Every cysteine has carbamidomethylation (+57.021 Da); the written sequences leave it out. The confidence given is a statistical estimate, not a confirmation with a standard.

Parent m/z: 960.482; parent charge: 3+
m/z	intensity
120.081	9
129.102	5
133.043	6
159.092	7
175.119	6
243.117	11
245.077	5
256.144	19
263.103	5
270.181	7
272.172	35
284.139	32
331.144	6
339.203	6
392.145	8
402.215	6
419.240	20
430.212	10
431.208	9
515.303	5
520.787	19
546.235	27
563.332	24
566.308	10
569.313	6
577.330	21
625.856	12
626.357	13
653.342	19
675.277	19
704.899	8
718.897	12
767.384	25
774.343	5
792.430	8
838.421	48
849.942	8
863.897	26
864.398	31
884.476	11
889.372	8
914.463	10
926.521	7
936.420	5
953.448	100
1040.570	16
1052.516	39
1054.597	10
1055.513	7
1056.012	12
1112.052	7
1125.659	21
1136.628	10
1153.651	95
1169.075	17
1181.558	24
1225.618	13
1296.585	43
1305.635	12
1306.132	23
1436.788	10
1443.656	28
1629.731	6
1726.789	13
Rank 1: VGLCLNLRNLPWFDEVDANSFFPR
Probability: 0.99
Elemental formula: C132H195N35O36S | Calculated monoisotopic mass: 2878.4225 Da | Intensity explained: 92%
Ion assignments: y8 953.45; b10 1153.65; y7 838.42; y11 1296.59; y9 1052.52; y2 272.17; int(PW) 284.14; y14^2+ M+1 864.40; y12 1443.66; int(PWFD) 546.24; y14^2+ 863.90; y6 767.38; y10 1181.56; y21^2+ M+1 1306.13; a10 1125.66; b10^2+ 577.33; y3 419.24; int(PWFDE) 675.28; int(PW-CO) 256.14; b9^2+ 520.79; y5 653.34; y19^2+ 1169.08; b9 1040.57; y14 1726.79; y20^2+ 1225.62; b11^2+ M+1 626.36; y17^2+ M+1 1056.01; b11^2+ 625.86; y21^2+ 1305.64; b12^2+ 718.90; y4 566.31; b10-NH3 1136.63; b15^2+ 914.46; b12 1436.79; b4 430.21; F immonium 120.08; int(PWF) 431.21; int(FDE) 392.15; b13^2+ 792.43; b14^2+ 849.94; y17^2+ 1055.51; W immonium 159.09; b8 926.52; y18^2+ 1112.05; b3 270.18; y3-NH3 402.22; y13 1629.73; y1 175.12; int(GLC) 331.14; C(cam) immonium 133.04; int(PWFDEV) 774.34; int(FD) 263.10; a2 129.10; int(DE) 245.08; y8-NH3 936.42

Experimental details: Sample details: run type: standard. The fragmentation method was HCD. The sample consists of synthetic peptides.